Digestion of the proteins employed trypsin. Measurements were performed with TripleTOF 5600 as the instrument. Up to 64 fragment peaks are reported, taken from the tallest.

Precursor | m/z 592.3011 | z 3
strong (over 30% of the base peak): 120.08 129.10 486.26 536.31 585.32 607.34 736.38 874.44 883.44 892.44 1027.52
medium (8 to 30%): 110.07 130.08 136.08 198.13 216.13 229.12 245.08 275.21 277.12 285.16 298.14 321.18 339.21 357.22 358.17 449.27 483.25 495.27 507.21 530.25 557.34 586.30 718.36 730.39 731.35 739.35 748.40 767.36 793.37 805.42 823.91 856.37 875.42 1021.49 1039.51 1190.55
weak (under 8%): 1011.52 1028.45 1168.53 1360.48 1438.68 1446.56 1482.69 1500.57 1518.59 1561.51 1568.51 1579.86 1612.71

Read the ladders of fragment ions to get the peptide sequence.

The precursor has m/z 592.3011 and charge 3+, which gives a neutral mass of 1773.881 Da.

The y series goes from the C-terminus, and its starting value is water plus a proton (19.018):
y2 275.21: +256.19 = possibly K + K
y4 449.27: +174.06 = possibly S + S
y5 536.31: +87.04 = S
y6 607.34: +71.03 = A
y7 736.38: +129.04 = E
y8 883.44: +147.06 = F
y? 1190.55: +307.11 = a gap that could be C(+57.02) + F
The whole peptide (MH+) lies 584.34 above the last y ion, matching a gap, left open

b ions, from the N-terminus, starting at a proton (1.007):
b? 357.22: +356.21 = a gap, left open
b? 486.26: +129.04 = E
b? 585.32: +99.06 = V
b? 748.40: +163.08 = Y
b? 805.42: +57.02 = G
b? 892.44: +87.02 = S
b? 1039.51: +147.07 = F

Reading, N- to C-terminus: (356.21 Da)EVYGSFEAS(174.06 Da)(256.19 Da) (unresolved stretches are given as masses).

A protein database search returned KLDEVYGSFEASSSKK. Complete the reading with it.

- KLD: calculated 356.206, observed 356.21
- SS: calculated 174.064, observed 174.06
- KK: calculated 256.190, observed 256.19
The whole peptide comes to 1773.878 Da, against 1773.881 measured.

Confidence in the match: almost certain, 99%
Peak identities:
- 120.08: imm(F)
- 129.10: y(1)-H2O
- 130.08: y(1)-NH3
- 136.08: imm(Y)
- 216.13: y(4)-H2O²⁺
- 229.12: internal LD
- 245.08: internal DE
- 275.21: y(2)
- 277.12: internal FE
- 357.22: b(3)
- 449.27: y(4)
- 486.26: b(4)
- 507.21: internal DEVY
- 536.31: y(5)
- 585.32: b(5)
- 586.30: precursor-H2O³⁺
- 607.34: y(6)
- 718.36: y(7)-H2O
- 730.39: b(6)-H2O
- 731.35: b(6)-NH3
- 736.38: y(7)
- 748.40: b(6)
- 767.36: y(14)²⁺
- 805.42: b(7)
- 823.91: y(15)²⁺
- 874.44: b(8)-H2O
- 875.42: b(8)-NH3
- 883.44: y(8)
- 892.44: b(8)
- 1011.52: a(9)
- 1021.49: b(9)-H2O
- 1027.52: y(10)
- 1039.51: b(9)
- 1168.53: b(10)
- 1190.55: y(11)
- 1482.69: b(14)-H2O